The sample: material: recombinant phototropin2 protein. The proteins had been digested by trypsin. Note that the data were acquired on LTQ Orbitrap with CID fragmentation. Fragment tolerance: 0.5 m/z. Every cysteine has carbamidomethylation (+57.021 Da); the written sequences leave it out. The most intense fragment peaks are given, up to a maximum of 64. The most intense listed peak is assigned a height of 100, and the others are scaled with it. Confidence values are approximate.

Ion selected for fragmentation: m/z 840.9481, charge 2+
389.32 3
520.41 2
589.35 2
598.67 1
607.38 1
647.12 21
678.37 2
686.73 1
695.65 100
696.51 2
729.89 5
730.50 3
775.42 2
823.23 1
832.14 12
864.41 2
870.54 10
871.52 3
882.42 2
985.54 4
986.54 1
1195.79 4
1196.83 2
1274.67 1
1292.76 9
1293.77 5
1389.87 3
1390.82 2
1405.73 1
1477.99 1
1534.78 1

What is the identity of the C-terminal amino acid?
Lysine (K)

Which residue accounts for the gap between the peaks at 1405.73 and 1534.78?
The gap comes to 129.05. The residue that fits is glutamate (E), residue mass 129.04.

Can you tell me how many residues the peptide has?
Residues: 16.

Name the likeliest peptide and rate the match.
GM[Oxidation]SPPPLDAPLSIIEK [99%]

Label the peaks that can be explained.
695.65 = y13(2+), 647.12 = y12(2+), 832.14 = p-H2O(2+), 870.54 = y8, 1292.76 = y12, 729.89 = y14-H2O(2+), 1293.77 = y12 13C, 1195.79 = y11, 985.54 = y9, 871.52 = y8 13C, 1389.87 = y13, 389.32 = y3, 1196.83 = y11 13C, 589.35 = y5, 864.41 = b9-H2O, 678.37 = b7-H2O, 882.42 = b9, 1390.82 = y13 13C, 1405.73 = b14, 1534.78 = b15, 986.54 = y9 13C